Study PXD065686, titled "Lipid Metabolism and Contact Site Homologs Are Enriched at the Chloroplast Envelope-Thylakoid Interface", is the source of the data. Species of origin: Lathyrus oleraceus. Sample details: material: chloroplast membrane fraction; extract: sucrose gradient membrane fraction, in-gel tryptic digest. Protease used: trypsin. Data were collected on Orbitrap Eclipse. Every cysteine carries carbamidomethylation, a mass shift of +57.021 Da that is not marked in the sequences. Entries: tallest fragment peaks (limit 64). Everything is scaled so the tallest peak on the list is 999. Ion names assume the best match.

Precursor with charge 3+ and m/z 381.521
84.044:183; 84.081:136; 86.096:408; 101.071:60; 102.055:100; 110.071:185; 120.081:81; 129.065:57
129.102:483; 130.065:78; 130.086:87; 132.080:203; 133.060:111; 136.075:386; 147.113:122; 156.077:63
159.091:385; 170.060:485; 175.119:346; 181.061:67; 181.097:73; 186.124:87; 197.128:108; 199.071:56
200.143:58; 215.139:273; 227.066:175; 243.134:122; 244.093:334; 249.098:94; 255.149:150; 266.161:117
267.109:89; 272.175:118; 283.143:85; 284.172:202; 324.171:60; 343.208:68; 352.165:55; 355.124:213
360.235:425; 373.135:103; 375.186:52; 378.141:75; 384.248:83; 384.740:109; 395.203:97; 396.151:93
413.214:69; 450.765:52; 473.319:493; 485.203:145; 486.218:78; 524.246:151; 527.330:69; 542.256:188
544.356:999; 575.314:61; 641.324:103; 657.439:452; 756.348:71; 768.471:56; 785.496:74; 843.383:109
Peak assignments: y1 +K 147.113 | y2 +H 284.172 | y3 +E 413.214 | y4 +E 542.256 | y5 +V 641.324 | y6 +D 756.348 | y7 +S 843.383 | y1-H2O 129.102 | y1-NH3 130.086 | y2-H2O 266.161 | y3-H2O 395.203 | y4-H2O 524.246 | a2 272.175 | internal-EEH-H2O 378.141 | internal-EEH 396.151 | immonium E-H2O 84.044 | immonium K-NH3 84.081 | immonium L/I 86.096 | immonium E 102.055 | immonium H 110.071 | immonium W 159.091
ID: WLSDVEEHK
Reliability: very high, 99%
Other contenders: nothing close
Modified residues: none; Molecular formula: C51H75N13O17; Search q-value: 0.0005; From protein: NAD(P)H-quinone oxidoreductase subunit N, chloroplastic (KIW84_054178, A0A9D4WTQ9); Taxon: Pisum sativum; Measured neutral mass: 1141.541 Da
Probably co-isolated: LEDQIALGKR/3 at m/z 381.56, with y1 175.119 | b2 243.134 | y3 360.235 | y4 473.319 | b4 486.218 | y5 544.356 | y6 657.439 | y7 785.496